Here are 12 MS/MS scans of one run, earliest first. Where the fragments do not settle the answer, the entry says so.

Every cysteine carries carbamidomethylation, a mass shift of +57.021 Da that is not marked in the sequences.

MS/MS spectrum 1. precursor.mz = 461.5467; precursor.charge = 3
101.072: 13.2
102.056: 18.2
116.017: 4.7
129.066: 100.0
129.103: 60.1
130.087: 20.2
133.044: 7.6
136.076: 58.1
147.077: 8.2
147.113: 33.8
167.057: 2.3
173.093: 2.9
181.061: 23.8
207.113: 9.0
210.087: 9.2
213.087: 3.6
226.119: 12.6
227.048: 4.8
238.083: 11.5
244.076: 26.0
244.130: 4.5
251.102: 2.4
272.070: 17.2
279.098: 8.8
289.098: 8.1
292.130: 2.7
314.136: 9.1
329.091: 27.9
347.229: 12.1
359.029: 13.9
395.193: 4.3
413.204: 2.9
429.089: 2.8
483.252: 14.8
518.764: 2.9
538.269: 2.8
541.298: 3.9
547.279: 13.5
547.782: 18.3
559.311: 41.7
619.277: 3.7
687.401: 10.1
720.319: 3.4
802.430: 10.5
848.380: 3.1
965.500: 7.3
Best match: ECGAYDKPDTVK
ID confidence: near certain, 99%
Peak labels: 101.072 (int GA-CO); 102.056 (a1); 129.066 (int GA); 129.103 (y1-H2O); 130.087 (y1-NH3); 133.044 (immonium C(cam)); 136.076 (immonium Y); 147.113 (y1); 213.087 (int PD); 244.130 (int DK); 251.102 (int YD-CO); 272.070 (b2-H2O); 279.098 (int YD); 289.098 (int CGA); 292.130 (int GAY); 314.136 (int PDT); 329.091 (b3-H2O); 347.229 (y3); 413.204 (int PDTV); 483.252 (y8(2+)); 518.764 (y9(2+)); 538.269 (y10-H2O(2+)); 541.298 (y5-H2O); 547.279 (y10(2+)); 547.782 (y10(2+) iso1); 559.311 (y5); 687.401 (y6); 802.430 (y7); 965.500 (y8)

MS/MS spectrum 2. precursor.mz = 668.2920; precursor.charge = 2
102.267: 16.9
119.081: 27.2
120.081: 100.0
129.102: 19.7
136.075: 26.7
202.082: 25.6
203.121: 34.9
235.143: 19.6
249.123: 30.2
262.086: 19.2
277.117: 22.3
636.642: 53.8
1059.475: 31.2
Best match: EFGDVDTYDFK
ID confidence: toss-up, 60%
Close rivals: anything else [toss-up, 40%]
Peak labels: 120.081 (immonium F); 129.102 (y1-H2O); 136.075 (immonium Y); 249.123 (a2); 277.117 (b2); 1059.475 (y9)

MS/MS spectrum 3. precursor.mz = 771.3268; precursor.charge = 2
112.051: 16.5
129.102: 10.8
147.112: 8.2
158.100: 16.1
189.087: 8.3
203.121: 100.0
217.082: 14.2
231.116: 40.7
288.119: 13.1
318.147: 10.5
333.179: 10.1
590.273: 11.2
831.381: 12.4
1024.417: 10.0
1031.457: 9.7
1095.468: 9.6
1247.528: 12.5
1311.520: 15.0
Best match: MVAAAPCAM(ox)DMTEK
ID confidence: long shot, 30%
Close rivals: MVAAAPCAMDM(ox)TEK [long shot, 30%]; anything else [toss-up, 40%]
Peak labels (best match): 129.102 (y1-H2O); 147.112 (y1); 203.121 (a2); 231.116 (b2); 1311.520 (y12)

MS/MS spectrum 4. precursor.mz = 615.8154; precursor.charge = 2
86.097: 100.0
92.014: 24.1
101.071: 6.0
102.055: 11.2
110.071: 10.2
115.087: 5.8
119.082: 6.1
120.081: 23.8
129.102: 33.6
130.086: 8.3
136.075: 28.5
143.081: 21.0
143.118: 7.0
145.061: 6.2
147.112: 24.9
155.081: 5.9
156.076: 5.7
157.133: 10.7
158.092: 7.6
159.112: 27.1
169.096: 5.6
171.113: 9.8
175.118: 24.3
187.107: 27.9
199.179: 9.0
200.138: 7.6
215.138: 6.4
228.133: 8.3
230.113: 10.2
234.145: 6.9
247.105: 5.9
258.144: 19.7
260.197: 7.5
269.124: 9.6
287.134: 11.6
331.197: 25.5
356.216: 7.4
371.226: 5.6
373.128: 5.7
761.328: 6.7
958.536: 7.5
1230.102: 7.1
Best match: SVALVDAEDPSK
ID confidence: near certain, 99%
Peak labels: 86.097 (immonium L/I); 102.055 (immonium E); 129.102 (y1-H2O); 130.086 (y1-NH3); 143.118 (int VA-CO); 147.112 (y1); 159.112 (a2); 169.096 (b2-H2O); 171.113 (int VA); 187.107 (b2); 234.145 (y2); 258.144 (b3); 331.197 (y3); 371.226 (b4); 761.328 (y7)

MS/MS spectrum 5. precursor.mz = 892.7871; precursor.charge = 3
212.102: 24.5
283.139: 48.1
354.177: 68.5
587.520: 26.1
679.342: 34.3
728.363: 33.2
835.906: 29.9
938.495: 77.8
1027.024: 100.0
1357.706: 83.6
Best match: AQAPNAAPLTAPTDPQGHPLPSSNPAR
ID confidence: toss-up, 60%
Close rivals: anything else [toss-up, 40%]
Peak labels: 212.102 (int PN); 283.139 (int APN); 354.177 (int APNA); 679.342 (y13(2+)); 728.363 (y7); 835.906 (y16(2+)); 938.495 (y9); 1027.024 (y20(2+)); 1357.706 (y13)

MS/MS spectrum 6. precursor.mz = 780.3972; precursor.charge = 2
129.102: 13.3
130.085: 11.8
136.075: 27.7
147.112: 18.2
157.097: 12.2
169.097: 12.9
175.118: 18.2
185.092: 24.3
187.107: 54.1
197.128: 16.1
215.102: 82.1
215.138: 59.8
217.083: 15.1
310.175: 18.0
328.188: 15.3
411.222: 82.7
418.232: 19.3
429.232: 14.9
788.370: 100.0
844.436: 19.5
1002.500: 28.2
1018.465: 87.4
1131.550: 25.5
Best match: DVITITEPSADAAEK
ID confidence: near certain, 99%
Peak labels: 129.102 (y1-H2O); 130.085 (y1-NH3); 147.112 (y1); 157.097 (int PS-CO); 185.092 (int PS); 187.107 (a2); 197.128 (int IT-H2O); 215.102 (b2); 215.138 (int IT); 310.175 (b3-H2O); 328.188 (b3); 411.222 (b4-H2O); 418.232 (y4); 429.232 (b4); 788.370 (y8); 1018.465 (y10); 1131.550 (y11)

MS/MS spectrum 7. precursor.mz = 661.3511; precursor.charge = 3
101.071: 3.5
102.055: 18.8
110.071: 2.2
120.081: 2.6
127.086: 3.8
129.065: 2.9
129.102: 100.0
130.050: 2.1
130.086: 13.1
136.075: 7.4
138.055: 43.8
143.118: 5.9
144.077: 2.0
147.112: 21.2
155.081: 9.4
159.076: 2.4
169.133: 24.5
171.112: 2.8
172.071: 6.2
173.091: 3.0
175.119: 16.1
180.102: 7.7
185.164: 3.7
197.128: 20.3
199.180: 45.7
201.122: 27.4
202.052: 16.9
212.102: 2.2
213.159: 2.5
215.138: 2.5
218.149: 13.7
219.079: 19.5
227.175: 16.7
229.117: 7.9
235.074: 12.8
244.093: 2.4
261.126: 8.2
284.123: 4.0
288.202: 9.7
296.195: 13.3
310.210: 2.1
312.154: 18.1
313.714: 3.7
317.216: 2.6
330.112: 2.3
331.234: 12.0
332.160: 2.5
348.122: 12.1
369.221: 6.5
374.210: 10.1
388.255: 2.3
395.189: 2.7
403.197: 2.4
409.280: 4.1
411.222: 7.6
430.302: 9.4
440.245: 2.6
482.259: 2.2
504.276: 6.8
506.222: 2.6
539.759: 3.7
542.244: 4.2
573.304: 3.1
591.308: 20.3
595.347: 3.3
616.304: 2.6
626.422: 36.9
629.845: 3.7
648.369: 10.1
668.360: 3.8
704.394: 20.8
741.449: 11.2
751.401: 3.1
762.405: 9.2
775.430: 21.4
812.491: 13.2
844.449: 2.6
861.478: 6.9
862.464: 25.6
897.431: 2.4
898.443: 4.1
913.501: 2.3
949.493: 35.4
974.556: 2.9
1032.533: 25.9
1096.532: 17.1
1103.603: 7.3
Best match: DLKPVDTENGTADPVVLAK
ID confidence: near certain, 99%
Peak labels: 102.055 (immonium E); 129.102 (y1-H2O); 130.086 (y1-NH3); 147.112 (y1); 201.122 (a2); 218.149 (y2); 229.117 (b2); 313.714 (y6(2+)); 331.234 (y3); 430.302 (y4); 626.422 (y6); 668.360 (b6); 741.449 (y7); 751.401 (b7-H2O); 812.491 (y8); 898.443 (b8)
Probable co-eluting peptide: IIM(ox)SSALSSELR [z=2] - 175.119 (y1); 227.175 (b2); 288.202 (y2); 374.210 (b3); 504.276 (y4); 591.308 (y5); 704.394 (y6); 775.430 (y7); 862.464 (y8); 949.493 (y9); 1096.532 (y10)

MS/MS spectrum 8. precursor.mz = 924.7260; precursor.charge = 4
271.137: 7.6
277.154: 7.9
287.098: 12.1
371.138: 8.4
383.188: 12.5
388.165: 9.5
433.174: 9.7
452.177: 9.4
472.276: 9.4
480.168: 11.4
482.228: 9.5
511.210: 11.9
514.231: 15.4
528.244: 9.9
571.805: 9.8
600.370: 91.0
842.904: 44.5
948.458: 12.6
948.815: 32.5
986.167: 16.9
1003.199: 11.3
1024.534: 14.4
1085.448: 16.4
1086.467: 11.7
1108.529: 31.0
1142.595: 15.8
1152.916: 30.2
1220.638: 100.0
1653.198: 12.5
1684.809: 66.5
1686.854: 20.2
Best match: LQDNGVLLEGSLLKPSM(ox)TVPGVECPDKSDPATIAK
ID confidence: toss-up, 60%
Close rivals: anything else [toss-up, 40%]
Peak labels: 271.137 (int NGV); 287.098 (int DNG); 383.188 (int PGVE); 433.174 (int PSM(ox)T); 511.210 (b5-NH3); 528.244 (b5); 571.805 (y11(2+)); 600.370 (y6); 842.904 (y16(2+)); 948.458 (y27(3+)); 986.167 (y28(3+)); 1108.529 (y21(2+)); 1142.595 (y11); 1684.809 (y16)

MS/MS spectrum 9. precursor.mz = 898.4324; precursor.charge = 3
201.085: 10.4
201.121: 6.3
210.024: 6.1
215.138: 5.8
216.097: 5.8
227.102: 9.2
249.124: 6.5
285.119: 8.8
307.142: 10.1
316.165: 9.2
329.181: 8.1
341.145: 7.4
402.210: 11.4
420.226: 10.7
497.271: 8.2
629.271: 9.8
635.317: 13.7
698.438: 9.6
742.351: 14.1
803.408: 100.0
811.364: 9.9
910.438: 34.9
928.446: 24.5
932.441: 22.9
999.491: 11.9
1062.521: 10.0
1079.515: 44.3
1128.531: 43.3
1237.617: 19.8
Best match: AYHEQLSVAEITNSAFEPASQLCK
ID confidence: very likely, 90%
Peak labels: 201.085 (int AE); 201.121 (int LS); 215.138 (int IT); 216.097 (int TN); 227.102 (int EP); 307.142 (y2); 329.181 (int QLS); 402.210 (y7(2+)); 420.226 (y3); 497.271 (int PASQL); 629.271 (b5); 635.317 (y5); 742.351 (b6); 803.408 (y7); 811.364 (b7-H2O); 910.438 (b8-H2O); 928.446 (b8); 932.441 (y8); 999.491 (b9); 1079.515 (y9); 1128.531 (b10)

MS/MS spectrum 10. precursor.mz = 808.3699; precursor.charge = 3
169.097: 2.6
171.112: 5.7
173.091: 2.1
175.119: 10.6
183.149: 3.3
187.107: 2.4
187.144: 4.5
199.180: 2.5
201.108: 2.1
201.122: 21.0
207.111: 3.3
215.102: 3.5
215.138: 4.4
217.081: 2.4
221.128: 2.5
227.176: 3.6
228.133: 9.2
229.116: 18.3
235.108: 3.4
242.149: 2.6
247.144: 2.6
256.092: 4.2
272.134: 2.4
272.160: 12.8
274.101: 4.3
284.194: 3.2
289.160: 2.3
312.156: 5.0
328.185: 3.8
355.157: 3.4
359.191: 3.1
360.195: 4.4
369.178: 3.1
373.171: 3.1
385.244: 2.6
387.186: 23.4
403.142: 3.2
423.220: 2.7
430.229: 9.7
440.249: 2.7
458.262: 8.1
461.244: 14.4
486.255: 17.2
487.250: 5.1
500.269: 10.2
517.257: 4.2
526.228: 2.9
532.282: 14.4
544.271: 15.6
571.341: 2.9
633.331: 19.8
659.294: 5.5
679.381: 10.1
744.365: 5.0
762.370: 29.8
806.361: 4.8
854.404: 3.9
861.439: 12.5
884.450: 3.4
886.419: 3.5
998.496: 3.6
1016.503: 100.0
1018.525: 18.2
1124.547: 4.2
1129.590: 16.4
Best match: DITFNYASTDTADFVETATANR
ID confidence: very likely, 90%
Peak labels: 175.119 (y1); 201.122 (a2); 229.116 (b2); 272.134 (y2-NH3); 289.160 (y2); 312.156 (b3-H2O); 360.195 (y3); 373.171 (y7-NH3(2+)); 403.142 (int DTAD); 461.244 (y4); 526.228 (int TFNY); 532.282 (y5); 633.331 (y6); 744.365 (y7-H2O); 762.370 (y7); 861.439 (y8)

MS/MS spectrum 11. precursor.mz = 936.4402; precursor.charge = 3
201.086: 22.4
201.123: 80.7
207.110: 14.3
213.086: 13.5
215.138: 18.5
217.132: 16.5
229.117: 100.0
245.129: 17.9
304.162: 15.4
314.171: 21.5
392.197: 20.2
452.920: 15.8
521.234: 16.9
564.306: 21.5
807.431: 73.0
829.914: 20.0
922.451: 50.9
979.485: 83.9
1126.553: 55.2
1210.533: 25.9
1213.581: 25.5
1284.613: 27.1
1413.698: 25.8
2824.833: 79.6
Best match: DLVPFFESATSEAEASFGDGSVFIER
ID confidence: very likely, 90%
Peak labels: 201.086 (int EA); 201.123 (a2); 217.132 (int PF-CO); 229.117 (b2); 245.129 (int PF); 304.162 (y2); 392.197 (int PFF); 521.234 (int PFFE); 564.306 (y4); 807.431 (y7); 922.451 (y8); 979.485 (y9); 1126.553 (y10); 1213.581 (y11); 1284.613 (y12)

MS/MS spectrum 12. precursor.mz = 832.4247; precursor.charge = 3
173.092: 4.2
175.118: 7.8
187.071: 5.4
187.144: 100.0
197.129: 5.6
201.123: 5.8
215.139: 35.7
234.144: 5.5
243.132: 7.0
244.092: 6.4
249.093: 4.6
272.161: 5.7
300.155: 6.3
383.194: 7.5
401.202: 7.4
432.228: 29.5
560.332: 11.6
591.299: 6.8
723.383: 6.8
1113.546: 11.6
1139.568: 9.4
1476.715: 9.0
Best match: TIEGIFSGTLSYLFNEYKPGMK
ID confidence: very likely, 90%
Peak labels: 187.071 (int EG); 187.144 (a2); 197.129 (b2-H2O); 201.123 (int LS); 215.139 (b2); 243.132 (int IE); 244.092 (int NE); 272.161 (int GTL); 300.155 (int IEG); 383.194 (b4-H2O); 401.202 (b4); 432.228 (y4); 560.332 (y5); 723.383 (y6); 1113.546 (y9); 1476.715 (y12)

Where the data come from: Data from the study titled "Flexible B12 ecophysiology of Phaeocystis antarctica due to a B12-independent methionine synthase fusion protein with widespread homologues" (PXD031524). This sample is of Phaeocystis antarctica origin. Proteolytic enzyme: trypsin. Instrument = Q Exactive.